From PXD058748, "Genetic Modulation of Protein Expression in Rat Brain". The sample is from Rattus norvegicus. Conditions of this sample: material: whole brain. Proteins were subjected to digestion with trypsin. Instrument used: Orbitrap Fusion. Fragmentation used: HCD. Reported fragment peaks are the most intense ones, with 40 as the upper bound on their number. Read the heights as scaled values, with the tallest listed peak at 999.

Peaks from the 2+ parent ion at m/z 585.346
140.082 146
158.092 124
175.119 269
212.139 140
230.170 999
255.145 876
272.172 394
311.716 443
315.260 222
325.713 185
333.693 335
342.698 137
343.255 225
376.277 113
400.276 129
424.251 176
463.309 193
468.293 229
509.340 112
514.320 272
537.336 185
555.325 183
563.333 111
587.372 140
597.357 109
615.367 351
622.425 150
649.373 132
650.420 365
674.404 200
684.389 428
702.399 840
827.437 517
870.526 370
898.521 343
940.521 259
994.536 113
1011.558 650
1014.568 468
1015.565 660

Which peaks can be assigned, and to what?
  175.119 y1 +R
  272.172 y2 +P
  468.293 y4 +PV
  555.325 y5 +S
  827.437 y8 +GNT
  343.255 b1 +(tmt)-L
  400.276 b2 +G
  514.320 b3 +N
  615.367 b4 +T
  702.399 b5 +S
  898.521 b7 +PV
  158.092 y1-NH3
  255.145 y2-NH3
  597.357 b4-H2O
  684.389 b5-H2O
  315.260 a1
  587.372 a4
  674.404 a5
  870.526 a7
  230.170 tag ion

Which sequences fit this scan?
- (tmt)-LGNTSPVPR, 0.99

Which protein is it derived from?
Centrosomal protein 170B (Cep170b, D4A1G8), residues 474 to 482.